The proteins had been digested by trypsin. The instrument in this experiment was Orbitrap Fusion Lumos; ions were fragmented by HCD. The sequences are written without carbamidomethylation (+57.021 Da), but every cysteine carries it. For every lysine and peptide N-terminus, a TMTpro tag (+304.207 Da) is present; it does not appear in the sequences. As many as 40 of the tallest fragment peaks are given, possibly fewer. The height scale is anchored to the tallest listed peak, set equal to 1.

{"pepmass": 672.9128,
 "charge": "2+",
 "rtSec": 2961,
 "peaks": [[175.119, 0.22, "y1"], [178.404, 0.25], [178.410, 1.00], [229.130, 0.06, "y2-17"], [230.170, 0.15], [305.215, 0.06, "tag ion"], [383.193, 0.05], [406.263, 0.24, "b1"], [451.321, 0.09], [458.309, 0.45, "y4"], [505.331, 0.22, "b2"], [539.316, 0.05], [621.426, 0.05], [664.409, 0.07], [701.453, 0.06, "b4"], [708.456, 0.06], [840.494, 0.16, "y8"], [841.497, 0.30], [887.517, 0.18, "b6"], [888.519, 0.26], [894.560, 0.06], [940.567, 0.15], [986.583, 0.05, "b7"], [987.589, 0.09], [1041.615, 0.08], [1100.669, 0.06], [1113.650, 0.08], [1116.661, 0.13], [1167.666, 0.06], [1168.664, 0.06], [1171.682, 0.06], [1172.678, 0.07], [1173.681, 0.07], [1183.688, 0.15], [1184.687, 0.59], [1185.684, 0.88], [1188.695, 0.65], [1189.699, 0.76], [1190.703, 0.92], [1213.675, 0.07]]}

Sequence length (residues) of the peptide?
Residue count: 10.

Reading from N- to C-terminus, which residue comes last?
Arginine, R.

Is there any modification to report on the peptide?
None.

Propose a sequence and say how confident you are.
* TVPVADVLAR | 99%

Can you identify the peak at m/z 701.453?
That peak, m/z 701.453, is b4: the first 4 residues (TVPV), charge 1+.

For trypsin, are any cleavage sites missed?
None present.

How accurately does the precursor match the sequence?
Theoretical m/z 672.9121; mass error +1.0 ppm.

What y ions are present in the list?
y1, y4 and y8.